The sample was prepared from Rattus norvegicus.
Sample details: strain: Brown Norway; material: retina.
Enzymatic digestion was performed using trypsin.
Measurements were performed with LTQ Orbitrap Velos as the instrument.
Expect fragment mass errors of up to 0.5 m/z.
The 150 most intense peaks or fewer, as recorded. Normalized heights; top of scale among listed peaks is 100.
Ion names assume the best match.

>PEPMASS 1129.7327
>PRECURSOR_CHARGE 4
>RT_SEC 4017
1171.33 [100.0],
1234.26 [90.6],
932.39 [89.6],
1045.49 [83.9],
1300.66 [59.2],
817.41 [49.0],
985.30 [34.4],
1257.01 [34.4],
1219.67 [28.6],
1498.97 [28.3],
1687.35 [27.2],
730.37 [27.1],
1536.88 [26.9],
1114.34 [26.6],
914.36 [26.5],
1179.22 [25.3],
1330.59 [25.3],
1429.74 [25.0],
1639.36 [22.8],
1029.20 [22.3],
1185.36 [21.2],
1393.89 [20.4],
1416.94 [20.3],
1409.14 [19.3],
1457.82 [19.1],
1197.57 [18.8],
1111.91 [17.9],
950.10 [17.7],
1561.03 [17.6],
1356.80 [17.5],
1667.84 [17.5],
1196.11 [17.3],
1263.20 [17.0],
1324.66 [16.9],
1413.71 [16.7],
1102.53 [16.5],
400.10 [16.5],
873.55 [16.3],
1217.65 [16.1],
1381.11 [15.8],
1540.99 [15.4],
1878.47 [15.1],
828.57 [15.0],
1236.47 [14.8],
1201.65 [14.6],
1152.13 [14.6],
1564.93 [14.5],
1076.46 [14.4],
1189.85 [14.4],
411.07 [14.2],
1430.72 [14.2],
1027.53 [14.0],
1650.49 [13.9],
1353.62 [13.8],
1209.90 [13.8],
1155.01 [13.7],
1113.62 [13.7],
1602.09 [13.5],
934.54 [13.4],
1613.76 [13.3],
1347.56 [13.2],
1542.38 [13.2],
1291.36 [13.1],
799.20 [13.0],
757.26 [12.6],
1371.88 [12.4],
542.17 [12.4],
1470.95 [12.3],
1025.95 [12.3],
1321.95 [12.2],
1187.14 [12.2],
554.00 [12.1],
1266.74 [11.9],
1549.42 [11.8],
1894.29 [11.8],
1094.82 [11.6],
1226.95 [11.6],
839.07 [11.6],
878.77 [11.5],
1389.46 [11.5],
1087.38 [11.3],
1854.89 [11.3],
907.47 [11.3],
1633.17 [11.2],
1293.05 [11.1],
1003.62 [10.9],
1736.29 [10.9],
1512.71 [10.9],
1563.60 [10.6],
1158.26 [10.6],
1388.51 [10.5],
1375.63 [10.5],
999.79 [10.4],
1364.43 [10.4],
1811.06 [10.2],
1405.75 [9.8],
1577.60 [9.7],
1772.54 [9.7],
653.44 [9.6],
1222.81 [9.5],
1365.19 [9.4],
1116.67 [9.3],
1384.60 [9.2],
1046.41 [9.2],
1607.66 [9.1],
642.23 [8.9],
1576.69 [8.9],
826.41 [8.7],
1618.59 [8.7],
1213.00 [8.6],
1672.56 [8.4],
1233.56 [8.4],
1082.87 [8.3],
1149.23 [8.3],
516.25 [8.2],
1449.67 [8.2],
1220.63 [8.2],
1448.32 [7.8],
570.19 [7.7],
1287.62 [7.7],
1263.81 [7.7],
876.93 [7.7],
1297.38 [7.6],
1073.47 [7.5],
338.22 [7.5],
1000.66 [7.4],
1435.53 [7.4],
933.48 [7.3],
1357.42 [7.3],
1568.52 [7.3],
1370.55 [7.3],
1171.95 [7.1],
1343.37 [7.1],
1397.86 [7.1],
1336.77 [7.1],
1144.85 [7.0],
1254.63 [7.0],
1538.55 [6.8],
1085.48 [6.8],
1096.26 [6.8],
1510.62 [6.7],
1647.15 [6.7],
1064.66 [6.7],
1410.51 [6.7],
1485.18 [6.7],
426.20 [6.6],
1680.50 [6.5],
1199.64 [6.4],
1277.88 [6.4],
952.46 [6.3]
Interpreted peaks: 730.37 -> y6, 817.41 -> y7, 932.39 -> y8, 1045.49 -> y9, 1388.51 -> y12, 1576.69 -> y14, 1201.65 -> y21++, 1179.22 -> b19++, 1300.66 -> b21++, 1357.42 -> b22++, 1413.71 -> b23++, 1564.93 -> b26++, 1736.29 -> b29++, 1234.26 -> b31+++, 914.36 -> y8-H2O, 1027.53 -> y9-H2O, 1370.55 -> y12-H2O, 933.48 -> y8 isotope, 1046.41 -> y9 isotope, 1577.60 -> y14 isotope
Ranked matches:
1. SENGDSWKEHFC(+57.02)EYTEDELNEILNGMDEVLDSPEDLEK, probability 0.90
Mods: carbamidomethylation on C12
Monoisotopic mass: 4514.9166 Da
Share of listed intensity explained: 25%
Bonds covered: 11 of 37